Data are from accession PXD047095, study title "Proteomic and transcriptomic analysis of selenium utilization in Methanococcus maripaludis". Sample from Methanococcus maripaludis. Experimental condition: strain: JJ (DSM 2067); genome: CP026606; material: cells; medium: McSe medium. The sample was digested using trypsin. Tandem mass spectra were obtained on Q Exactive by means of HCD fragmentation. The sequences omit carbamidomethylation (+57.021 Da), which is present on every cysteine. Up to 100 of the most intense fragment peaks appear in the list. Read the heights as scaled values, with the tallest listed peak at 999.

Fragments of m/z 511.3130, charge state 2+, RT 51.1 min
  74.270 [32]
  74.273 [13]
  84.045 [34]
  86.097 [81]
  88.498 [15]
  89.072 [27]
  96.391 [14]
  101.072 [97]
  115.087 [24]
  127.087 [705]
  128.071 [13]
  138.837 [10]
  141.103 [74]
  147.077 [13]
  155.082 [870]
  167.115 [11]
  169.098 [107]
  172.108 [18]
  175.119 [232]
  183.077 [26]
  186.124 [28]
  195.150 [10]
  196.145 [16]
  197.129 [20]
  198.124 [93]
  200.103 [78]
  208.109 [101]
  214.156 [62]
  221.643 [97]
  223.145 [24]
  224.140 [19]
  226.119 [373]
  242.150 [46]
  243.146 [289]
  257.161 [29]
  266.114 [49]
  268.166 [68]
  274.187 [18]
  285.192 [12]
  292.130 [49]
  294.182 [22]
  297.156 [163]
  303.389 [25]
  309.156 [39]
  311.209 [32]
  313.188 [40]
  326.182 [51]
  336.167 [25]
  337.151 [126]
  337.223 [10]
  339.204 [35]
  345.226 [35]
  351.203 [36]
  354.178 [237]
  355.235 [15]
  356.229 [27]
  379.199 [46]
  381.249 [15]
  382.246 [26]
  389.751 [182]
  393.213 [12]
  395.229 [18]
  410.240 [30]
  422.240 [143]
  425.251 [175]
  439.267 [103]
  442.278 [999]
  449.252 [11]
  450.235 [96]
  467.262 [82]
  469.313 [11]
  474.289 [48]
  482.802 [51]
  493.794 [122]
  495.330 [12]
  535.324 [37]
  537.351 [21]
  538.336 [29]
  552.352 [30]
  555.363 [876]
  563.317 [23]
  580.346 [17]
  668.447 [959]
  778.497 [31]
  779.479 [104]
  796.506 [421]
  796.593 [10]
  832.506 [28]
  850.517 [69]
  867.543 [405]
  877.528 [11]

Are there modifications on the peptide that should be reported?
No, there is none to report.

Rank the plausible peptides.
GPAQIIPAVR (99%)

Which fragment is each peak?
84.045 immonium Q-NH3, 86.097 immonium L/I, 101.072 immonium Q, 127.087 a2+, 141.103 int. PA-CO, 155.082 b2+, 169.098 int. PA, 172.108 int. AQ-CO, 175.119 y1+, 198.124 a3+, 200.103 int. AQ, 208.109 b3-H2O+, 214.156 int. QI-CO, 226.119 b3+, 242.150 int. QI, 257.161 y2-NH3+, 268.166 int. PAV, 274.187 y2+, 297.156 int. PAQ, 313.188 int. AQI, 326.182 a4+, 336.167 b4-H2O+, 337.151 b4-NH3+, 345.226 y3+, 354.178 b4+, 355.235 int. QII, 381.249 int. IPAV, 410.240 int. PAQI, 425.251 y4-NH3+, 439.267 a5+, 442.278 y4+, 449.252 b5-H2O+, 450.235 b5-NH3+, 467.262 b5+, 474.289 y9-NH3++, 482.802 y9++, 538.336 y5-NH3+, 552.352 a6+, 555.363 y5+, 563.317 b6-NH3+, 580.346 b6+, 668.447 y6+, 779.479 y7-NH3+, 796.506 y7+, 850.517 y8-NH3+, 867.543 y8+

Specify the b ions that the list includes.
b2, b3, b4, b5 and b6.

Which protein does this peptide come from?
Elongation factor 2 (fusA, Q6LXI2), residues 605 to 614.